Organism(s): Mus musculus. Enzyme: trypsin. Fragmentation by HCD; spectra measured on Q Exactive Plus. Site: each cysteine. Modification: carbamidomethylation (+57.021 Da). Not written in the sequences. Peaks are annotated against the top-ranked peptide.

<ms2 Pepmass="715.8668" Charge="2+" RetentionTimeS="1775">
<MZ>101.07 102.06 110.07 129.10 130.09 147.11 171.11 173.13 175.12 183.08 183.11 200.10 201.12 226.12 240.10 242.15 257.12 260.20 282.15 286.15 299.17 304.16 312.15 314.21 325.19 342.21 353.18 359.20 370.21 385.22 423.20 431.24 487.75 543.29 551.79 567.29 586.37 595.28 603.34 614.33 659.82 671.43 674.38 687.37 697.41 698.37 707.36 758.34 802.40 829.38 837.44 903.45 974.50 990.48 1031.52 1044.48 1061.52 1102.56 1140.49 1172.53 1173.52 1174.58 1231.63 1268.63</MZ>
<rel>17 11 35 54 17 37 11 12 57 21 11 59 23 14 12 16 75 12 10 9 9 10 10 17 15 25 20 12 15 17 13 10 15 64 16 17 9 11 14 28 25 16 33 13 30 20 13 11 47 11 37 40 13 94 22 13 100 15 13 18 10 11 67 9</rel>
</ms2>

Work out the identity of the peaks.
1061.52: y11
990.48: y10
257.12: b3
1231.63: y13
543.29: y5
200.10: b2
175.12: y1
802.40: y8
903.45: y9
614.33: y6
342.21: a4
183.08: b2-NH3
353.18: b4-NH3
101.07: immonium Q
242.15: internal-GLA
370.21: b4
240.10: b3-NH3
359.20: y3
171.11: internal-GL
282.15: internal-PSP
299.17: internal-QGL

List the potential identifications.
AQGLASTSTAPSPSR (secure)

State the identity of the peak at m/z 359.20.
mz=359.20; ion=y3; description=the last 3 residues (PSR), charge 1+